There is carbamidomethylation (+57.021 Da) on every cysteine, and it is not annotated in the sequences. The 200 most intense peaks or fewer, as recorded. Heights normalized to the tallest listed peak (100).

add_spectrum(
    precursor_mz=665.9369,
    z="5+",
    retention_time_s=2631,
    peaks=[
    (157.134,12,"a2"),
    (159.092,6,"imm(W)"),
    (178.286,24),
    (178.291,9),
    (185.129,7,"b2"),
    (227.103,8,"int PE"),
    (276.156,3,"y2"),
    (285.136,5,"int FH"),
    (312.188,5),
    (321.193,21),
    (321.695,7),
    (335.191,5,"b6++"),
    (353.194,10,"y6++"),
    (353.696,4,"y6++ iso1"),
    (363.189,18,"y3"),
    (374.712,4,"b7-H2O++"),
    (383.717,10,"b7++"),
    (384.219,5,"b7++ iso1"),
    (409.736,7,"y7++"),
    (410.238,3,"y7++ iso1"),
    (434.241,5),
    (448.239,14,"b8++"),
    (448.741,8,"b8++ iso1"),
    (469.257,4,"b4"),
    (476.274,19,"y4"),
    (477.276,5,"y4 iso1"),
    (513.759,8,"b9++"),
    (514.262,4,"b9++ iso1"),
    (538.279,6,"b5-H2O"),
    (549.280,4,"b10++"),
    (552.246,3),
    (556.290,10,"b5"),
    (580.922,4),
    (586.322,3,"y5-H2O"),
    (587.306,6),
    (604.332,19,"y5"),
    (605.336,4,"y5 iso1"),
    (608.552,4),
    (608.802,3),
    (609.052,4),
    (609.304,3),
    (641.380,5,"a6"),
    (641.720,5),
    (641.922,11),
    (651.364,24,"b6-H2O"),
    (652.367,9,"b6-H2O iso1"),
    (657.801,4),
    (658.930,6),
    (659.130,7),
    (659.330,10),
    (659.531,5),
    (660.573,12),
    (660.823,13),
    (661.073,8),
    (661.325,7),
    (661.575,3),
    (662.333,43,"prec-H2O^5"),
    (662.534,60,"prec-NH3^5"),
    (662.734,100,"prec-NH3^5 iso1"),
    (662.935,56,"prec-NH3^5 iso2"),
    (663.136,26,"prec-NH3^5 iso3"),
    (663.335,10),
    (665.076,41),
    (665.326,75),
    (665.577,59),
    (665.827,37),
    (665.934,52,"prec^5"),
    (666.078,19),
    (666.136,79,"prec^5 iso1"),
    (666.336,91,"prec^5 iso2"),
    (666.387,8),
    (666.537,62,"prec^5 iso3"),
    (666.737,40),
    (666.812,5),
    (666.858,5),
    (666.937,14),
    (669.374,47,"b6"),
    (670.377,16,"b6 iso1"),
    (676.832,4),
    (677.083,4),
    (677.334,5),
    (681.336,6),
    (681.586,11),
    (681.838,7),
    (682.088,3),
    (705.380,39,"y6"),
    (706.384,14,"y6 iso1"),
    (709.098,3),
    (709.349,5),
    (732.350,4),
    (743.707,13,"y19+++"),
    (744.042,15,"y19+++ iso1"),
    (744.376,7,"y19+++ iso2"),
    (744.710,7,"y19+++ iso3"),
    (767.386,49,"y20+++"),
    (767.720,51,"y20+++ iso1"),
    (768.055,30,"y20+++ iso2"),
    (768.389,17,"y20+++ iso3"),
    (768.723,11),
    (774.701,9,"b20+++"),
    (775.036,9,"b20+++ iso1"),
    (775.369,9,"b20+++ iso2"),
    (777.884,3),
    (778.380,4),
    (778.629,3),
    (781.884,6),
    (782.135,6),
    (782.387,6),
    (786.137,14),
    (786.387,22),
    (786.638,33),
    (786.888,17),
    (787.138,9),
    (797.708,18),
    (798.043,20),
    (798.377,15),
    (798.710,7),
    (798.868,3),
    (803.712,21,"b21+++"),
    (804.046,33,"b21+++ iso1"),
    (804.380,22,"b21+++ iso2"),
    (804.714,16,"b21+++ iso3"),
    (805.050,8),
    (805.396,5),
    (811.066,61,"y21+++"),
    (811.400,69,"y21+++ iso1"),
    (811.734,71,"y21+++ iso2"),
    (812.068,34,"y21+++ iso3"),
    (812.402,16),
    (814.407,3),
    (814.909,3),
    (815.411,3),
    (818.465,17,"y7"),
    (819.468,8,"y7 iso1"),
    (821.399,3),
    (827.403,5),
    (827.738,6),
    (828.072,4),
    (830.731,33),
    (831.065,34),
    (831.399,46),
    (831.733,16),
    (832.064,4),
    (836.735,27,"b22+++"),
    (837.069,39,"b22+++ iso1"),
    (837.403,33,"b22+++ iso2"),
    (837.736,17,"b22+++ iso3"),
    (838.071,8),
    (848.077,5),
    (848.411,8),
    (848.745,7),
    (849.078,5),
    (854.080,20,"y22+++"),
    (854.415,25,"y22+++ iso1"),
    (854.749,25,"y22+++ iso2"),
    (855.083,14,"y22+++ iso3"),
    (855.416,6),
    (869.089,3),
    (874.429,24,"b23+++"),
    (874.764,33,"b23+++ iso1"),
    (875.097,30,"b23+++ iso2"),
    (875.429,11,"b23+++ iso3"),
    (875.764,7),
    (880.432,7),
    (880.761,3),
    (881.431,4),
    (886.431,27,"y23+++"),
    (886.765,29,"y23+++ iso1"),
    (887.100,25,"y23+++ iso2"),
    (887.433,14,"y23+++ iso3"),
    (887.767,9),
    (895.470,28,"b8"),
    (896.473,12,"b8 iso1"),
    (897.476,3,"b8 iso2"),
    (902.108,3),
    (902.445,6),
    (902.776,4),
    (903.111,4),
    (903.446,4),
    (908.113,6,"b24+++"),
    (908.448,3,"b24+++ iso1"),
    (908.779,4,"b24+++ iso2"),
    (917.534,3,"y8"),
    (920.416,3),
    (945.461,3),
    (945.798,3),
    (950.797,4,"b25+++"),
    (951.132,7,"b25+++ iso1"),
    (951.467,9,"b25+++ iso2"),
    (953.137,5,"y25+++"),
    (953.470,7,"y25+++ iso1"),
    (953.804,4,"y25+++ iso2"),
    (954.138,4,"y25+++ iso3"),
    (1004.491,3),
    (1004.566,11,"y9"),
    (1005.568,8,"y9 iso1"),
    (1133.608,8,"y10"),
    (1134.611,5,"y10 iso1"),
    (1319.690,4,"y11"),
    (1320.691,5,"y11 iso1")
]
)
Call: ALFHSLPEMATRPDMTAHWESVLTQISEK
Confidence: high
Chemical formula: C147H229N39O45S2; Calculated monoisotopic mass: 3324.6271 Da; Precursor error: +6.3 ppm; Bond coverage: 18 of 28; Organism: Escherichia coli; Measured neutral mass: 3324.648 Da; Order not fixed by the main ion series: A1-L2, F3-H4, T11-H18, E28-K29

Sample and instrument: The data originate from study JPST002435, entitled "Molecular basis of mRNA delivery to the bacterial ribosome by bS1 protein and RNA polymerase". Species of origin: Escherichia coli. Sample conditions: fraction: peptide SEC fraction 6. Proteolysis was carried out with trypsin. These are HCD spectra acquired on Orbitrap Fusion Lumos.